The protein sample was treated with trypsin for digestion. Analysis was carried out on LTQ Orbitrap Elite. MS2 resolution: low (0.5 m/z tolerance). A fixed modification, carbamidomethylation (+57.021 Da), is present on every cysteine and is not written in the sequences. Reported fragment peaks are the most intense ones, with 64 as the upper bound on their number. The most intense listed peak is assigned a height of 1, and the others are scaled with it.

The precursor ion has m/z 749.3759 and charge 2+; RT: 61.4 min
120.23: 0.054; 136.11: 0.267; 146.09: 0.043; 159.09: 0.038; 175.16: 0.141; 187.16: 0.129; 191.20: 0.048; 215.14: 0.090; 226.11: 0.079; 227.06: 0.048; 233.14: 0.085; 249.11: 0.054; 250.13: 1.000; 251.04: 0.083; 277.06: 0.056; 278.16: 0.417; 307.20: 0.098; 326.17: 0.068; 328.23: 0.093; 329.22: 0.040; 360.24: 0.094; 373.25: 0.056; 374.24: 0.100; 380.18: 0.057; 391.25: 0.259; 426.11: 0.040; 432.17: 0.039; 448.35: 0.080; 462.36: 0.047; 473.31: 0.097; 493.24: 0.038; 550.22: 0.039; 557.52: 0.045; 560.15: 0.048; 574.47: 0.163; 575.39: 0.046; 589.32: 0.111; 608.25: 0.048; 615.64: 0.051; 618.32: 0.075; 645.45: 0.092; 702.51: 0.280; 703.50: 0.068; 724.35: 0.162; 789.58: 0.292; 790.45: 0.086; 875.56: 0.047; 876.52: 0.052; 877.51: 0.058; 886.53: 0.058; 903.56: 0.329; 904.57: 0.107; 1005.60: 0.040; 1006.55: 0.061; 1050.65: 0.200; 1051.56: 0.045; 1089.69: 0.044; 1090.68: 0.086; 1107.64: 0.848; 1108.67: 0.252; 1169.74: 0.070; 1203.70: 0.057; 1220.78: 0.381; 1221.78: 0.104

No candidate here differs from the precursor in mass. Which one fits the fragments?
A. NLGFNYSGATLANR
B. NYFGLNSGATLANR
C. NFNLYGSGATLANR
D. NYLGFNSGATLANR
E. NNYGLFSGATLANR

D, i.e. NYLGFNSGATLANR.

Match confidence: 99%
Peak assignments: 175.16 is y1; 360.24 is y3; 473.31 is y4; 574.47 is y5; 645.45 is y6; 702.51 is y7; 789.58 is y8; 903.56 is y9; 1050.65 is y10; 1107.64 is y11; 1220.78 is y12; 278.16 is b2; 391.25 is b3; 448.35 is b4; 886.53 is y9-NH3; 1089.69 is y11-H2O; 1090.68 is y11-NH3; 1203.70 is y12-NH3; 373.25 is b3-H2O; 374.24 is b3-NH3; 250.13 is a2; 120.23 is immonium F; 136.11 is immonium Y; 575.39 is y5 isotope; 703.50 is y7 isotope; 790.45 is y8 isotope; 904.57 is y9 isotope; 1051.56 is y10 isotope; 1108.67 is y11 isotope; 1221.78 is y12 isotope